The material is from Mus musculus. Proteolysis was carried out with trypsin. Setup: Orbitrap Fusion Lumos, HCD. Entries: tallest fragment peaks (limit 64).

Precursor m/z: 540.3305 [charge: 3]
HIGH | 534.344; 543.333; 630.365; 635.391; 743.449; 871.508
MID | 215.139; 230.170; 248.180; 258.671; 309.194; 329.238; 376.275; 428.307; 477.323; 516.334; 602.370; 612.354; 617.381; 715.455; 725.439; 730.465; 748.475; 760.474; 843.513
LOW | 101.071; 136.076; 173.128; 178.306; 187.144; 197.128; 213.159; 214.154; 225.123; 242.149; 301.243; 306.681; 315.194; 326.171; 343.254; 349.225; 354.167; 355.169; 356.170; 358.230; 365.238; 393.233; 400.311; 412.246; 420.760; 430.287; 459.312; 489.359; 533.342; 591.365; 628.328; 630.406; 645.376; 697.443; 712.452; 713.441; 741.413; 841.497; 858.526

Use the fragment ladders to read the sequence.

At charge 3+, a precursor m/z of 540.3305 gives a neutral mass of 1617.970 Da.

y series, reading in from the C-terminus, initial value water plus a proton (19.018):
y1 376.275: +357.257 = K(+229.16)
y2 477.323: +101.048 = T
y3 534.344: +57.021 = G
y4 635.391: +101.047 = T
y5 748.475: +113.084 = L/I
From the final y ion to the full peptide (MH+): 870.50 = residues left unassigned

b ions, from the N-terminus, starting at a proton (1.007):
b1 329.238: +328.231 = V with the terminal +229.16
b2 428.307: +99.069 = V
b3 543.333: +115.026 = D
b4 630.365: +87.032 = S
b5 743.449: +113.084 = L/I
b6 871.508: +128.059 = Q

Record: peptide (+229.16)-VVDSLQLTGTK(+229.16), matched; mass 1617.971 Da, calculated. Note that the steps do not separate L from I.

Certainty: secure
Peak identities:
mz,ion
101.071,Q immonium
187.144,int(LT-CO)
197.128,int(LT-H2O)
214.154,int(LQ-CO)
215.139,int(LT)
230.170,whole tag
242.149,int(LQ)
258.671,y3-H2O++
301.243,a1
309.194,y4-H2O++
329.238,b1
376.275,y1
400.311,a2
428.307,b2
459.312,y2-H2O
477.323,y2
516.334,y3-H2O
534.344,y3
543.333,b3
602.370,a4
612.354,b4-H2O
617.381,y4-H2O
630.365,b4
635.391,y4
715.455,a5
725.439,b5-H2O
730.465,y5-H2O
743.449,b5
748.475,y5
843.513,a6
858.526,y6-H2O
871.508,b6